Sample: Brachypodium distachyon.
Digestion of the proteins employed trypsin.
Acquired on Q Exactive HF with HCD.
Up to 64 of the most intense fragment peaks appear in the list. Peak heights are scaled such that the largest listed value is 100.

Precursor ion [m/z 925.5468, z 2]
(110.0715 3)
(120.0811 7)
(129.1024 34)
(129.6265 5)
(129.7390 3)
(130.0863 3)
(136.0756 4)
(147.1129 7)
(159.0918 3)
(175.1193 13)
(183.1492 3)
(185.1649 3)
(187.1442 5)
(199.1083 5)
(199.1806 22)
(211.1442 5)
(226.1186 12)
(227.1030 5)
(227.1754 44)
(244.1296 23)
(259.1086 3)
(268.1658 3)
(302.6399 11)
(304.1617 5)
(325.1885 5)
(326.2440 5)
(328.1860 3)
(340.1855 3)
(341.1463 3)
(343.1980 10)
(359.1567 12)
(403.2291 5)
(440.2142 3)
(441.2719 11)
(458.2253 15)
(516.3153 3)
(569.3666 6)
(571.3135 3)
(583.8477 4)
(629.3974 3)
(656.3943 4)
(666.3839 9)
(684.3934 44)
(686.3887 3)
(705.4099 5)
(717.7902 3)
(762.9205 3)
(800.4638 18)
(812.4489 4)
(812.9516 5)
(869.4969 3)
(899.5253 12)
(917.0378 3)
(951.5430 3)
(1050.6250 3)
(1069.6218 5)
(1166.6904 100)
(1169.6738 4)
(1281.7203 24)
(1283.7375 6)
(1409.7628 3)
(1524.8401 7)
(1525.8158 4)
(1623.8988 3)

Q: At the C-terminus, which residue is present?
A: Arginine, i.e. R.

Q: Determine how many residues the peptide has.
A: Residue count: 17.

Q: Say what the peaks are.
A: y(1) 175.1193; a(2) 199.1806; b(2) 227.1754; internal DK 244.1296; internal PGL 268.1658; y(2) 304.1617; b(3) 326.2440; internal LVD 328.1860; internal VDK 343.1980; internal DKD 359.1567; y(3) 403.2291; b(4) 441.2719; internal VDKD 458.2253; y(4) 516.3153; b(5) 569.3666; y(11) 2+ 583.8477; y(5) 629.3974; a(6) 656.3943; b(6)-H2O 666.3839; b(6) 684.3934; y(13) 2+ 705.4099; y(14) 2+ 762.9205; y(7) 800.4638; y(15) 2+ 812.4489; y(15) 2+ isotope 812.9516; y(8) 899.5253; p-NH3 2+ 917.0378; b(9) 951.5430; b(10) 1050.6250; y(11) 1166.6904; y(12) 1281.7203; y(14) 1524.8401; y(15) 1623.8988

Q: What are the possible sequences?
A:
* LLVDKDPGLVGNLLVER (secure)

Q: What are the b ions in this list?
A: b2, b3, b4, b5, b6, b9 and b10.

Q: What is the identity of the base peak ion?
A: The annotation at m/z 1166.6904 is y(11), which stands for the last 11 residues (PGLVGNLLVER), charge 1+.